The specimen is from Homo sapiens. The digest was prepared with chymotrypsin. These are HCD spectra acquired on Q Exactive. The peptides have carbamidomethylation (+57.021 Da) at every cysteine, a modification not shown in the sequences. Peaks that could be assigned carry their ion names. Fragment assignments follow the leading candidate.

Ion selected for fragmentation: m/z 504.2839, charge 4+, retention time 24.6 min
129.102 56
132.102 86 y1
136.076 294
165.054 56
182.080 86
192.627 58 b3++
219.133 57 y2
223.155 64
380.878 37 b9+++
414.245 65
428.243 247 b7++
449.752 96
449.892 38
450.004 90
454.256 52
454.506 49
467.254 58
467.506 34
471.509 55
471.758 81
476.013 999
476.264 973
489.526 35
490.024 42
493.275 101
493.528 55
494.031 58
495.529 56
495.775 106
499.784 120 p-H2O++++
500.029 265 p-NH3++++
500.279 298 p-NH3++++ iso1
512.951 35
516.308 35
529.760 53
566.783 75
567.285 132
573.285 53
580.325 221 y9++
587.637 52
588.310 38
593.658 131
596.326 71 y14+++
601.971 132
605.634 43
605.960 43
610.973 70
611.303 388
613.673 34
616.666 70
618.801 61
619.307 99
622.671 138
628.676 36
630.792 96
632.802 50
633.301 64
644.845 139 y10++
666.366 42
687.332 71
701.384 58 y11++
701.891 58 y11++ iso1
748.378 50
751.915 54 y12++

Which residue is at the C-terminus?
The residue is leucine or isoleucine (L/I).

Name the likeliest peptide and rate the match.
  ARRQTIEERKERLESL | 0.99

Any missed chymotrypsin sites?
1 skipped, after L13.

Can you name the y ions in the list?
y1, y2, y9, y10, y11, y12 and y14.

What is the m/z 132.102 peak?
mz=132.102; ion=y1; description=the last residue (L), charge 1+

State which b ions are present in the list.
b3, b7 and b9.